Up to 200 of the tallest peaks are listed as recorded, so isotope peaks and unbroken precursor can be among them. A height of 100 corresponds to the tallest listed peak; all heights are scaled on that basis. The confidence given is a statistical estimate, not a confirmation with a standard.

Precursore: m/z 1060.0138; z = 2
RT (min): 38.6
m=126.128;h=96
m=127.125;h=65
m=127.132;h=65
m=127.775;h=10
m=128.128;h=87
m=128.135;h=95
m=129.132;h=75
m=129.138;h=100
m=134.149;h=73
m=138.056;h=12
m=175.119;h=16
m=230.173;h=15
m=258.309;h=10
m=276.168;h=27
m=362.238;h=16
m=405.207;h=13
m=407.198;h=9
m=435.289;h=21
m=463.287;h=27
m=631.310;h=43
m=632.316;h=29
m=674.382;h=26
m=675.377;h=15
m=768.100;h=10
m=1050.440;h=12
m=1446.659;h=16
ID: (+304.21)-GTPNPWLC(+57.02)EEPEETR 99%
PTMs: a TMTpro tag on the N-terminus and carbamidomethylation on C8 | Formula: C85[13C]7H140N22[15N]2O31S | Calculated mass: 2118.0013 Da | Explained intensity: 89% | Bond coverage: 7 of 14 | Protein match: Syntaxin-8 (Stx8, O88983) | Residues: 119-133
Labelled peaks:
126.128  tag reporter
127.125  tag reporter
127.132  tag reporter
128.128  tag reporter
128.135  tag reporter
129.132  tag reporter
129.138  tag reporter
134.149  tag reporter
175.119  y1
276.168  y2
362.238  b1
405.207  y3
435.289  a2
463.287  b2
631.310  y5
632.316  y5 isotope
674.382  b4

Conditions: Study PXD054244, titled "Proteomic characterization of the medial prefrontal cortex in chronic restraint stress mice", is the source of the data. Sample source (organism): Mus musculus. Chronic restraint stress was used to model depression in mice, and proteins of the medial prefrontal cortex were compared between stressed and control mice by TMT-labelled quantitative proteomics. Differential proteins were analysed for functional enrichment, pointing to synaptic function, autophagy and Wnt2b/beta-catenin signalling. Recorded for this sample: material: medial prefrontal cortex. Cleaved with trypsin. Measured on Orbitrap Fusion Lumos.